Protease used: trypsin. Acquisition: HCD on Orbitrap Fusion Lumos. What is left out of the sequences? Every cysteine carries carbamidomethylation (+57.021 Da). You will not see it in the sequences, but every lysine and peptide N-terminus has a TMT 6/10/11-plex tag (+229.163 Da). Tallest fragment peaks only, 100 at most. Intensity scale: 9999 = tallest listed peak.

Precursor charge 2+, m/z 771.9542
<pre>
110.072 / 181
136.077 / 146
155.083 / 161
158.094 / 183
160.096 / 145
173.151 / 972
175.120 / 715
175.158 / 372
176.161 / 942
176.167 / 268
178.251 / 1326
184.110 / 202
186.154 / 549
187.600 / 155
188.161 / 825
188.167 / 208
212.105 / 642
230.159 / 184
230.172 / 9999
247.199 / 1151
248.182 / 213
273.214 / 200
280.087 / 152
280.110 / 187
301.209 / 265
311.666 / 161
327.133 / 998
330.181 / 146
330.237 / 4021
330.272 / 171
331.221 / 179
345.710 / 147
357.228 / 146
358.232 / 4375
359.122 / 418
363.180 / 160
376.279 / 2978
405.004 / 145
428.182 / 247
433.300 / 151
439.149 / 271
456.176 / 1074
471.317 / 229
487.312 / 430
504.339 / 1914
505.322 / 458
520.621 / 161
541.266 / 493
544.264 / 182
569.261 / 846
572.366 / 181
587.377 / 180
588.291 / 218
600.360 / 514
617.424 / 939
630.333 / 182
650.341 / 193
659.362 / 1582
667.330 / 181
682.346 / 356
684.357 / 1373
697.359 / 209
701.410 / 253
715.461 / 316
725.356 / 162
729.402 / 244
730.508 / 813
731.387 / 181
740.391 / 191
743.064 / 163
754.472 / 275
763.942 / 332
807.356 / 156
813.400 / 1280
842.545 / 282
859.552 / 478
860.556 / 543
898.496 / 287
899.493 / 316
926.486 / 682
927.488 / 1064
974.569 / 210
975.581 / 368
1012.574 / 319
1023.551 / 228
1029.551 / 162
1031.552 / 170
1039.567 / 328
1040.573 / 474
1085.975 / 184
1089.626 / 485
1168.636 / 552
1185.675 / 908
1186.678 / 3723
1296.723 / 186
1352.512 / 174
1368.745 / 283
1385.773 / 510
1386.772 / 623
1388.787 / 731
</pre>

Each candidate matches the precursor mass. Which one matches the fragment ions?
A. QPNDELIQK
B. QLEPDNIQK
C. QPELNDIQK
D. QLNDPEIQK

A, QPNDELIQK.

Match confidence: high
Labelled peaks: 230.172 intact tag, 358.232 b1, 330.237 a1, 376.279 y1, 504.339 y2, 684.357 b4, 813.400 b5, 456.176 int PNDE, 327.133 int PND, 617.424 y3, 1185.675 y8, 569.261 int PNDEL, 730.508 y4, 926.486 b6, 859.552 y5, 487.312 y2-NH3, 359.122 int NDE, 682.346 int PNDELI, 1039.567 b7, 899.493 a6+i, 898.496 a6, 667.330 b4-NH3